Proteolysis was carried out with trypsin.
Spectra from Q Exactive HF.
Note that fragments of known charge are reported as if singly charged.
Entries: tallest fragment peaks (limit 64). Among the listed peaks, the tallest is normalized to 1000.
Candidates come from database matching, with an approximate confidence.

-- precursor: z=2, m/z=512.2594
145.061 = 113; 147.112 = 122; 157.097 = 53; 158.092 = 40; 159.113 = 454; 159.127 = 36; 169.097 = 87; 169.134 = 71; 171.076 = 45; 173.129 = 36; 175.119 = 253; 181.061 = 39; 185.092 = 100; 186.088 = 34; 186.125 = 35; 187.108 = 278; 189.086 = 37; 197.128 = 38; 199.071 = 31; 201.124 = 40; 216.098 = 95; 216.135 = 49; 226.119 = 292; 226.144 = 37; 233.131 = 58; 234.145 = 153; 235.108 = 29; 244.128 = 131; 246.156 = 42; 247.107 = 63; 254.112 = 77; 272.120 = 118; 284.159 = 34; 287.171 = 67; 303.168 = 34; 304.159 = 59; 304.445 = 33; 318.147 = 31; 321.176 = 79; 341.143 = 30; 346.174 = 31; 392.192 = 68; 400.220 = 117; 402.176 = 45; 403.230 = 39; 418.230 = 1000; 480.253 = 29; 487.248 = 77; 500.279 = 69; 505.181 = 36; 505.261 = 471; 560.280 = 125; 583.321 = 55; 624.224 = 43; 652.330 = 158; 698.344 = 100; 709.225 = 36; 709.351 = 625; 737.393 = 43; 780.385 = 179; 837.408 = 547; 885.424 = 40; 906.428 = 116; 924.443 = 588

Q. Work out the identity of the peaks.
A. 147.11 [y1 +K], 234.15 [y2 +S], 321.18 [y3 +S], 418.23 [y4 +P], 505.26 [y5 +S], 652.33 [y6 +F], 709.35 [y7 +G], 780.39 [y8 +A], 837.41 [y9 +G], 924.44 [y10 +S], 187.11 [b2 +VS], 244.13 [b3 +G], 303.17 [y3-H2O], 400.22 [y4-H2O], 487.25 [y5-H2O], 346.17 [y7-H2O^2], 906.43 [y10-H2O], 169.10 [b2-H2O], 226.12 [b3-H2O], 159.11 [a2], 216.14 [a3], 145.06 [internal SG], 157.10 [internal SP-CO], 185.09 [internal SP], 186.09 [internal GAG], 216.10 [internal SGA], 235.11 [internal FS]

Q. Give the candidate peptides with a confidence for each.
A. VSGAGFSPSSK
Confidence: high, 99%